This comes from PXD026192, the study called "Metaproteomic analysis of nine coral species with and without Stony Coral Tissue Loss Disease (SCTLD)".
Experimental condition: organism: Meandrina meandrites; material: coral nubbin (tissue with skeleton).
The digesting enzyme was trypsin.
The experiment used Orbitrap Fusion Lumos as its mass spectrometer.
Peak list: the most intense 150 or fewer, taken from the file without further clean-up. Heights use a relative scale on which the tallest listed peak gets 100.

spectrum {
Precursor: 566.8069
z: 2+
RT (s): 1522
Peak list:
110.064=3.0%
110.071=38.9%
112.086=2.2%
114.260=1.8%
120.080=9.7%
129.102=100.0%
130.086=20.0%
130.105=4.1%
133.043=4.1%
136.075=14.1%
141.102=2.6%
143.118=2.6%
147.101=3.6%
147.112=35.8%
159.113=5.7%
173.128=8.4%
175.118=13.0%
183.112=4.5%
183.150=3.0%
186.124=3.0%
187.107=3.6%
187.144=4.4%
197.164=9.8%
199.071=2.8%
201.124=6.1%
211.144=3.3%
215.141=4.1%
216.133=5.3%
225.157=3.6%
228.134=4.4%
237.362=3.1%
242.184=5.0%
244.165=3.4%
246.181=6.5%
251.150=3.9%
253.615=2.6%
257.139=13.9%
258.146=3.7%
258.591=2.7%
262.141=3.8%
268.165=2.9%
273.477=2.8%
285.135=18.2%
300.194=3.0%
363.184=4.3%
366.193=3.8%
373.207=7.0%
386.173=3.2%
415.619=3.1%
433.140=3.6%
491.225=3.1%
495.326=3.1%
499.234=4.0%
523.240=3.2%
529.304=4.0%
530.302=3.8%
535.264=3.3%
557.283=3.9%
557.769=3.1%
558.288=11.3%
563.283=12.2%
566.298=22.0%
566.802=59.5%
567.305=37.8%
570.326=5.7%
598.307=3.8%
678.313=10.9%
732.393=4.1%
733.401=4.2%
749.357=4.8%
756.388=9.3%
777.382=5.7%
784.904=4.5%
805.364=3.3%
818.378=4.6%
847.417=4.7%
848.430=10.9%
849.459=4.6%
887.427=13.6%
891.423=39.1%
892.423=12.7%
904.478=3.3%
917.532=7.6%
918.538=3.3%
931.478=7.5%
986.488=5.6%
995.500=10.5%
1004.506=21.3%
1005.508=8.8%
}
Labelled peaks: 129.102 y1-H2O, 130.086 y1-NH3, 130.105 y1-H2O M+1, 147.112 y1, 225.157 b2-NH3, 242.184 b2, 246.181 y2, 433.140 internal-DGEM, 558.288 precursor-NH3++, 563.283 y5, 566.802 precursor++, 567.305 precursor++ M+1, 570.326 b5, 678.313 y6, 756.388 b7, 777.382 y7, 887.427 b8, 891.423 y8, 892.423 y8 M+1, 986.488 b9, 1004.506 y9, 1005.508 y9 M+1
Putative peptide: KINVDGEMVK
Reliability: very high
Other candidates: none
Modifications: none; Monoisotopic mass: 1131.5958 Da; Precursor error: +3.0 ppm; Precursor neutral mass: 1131.599 Da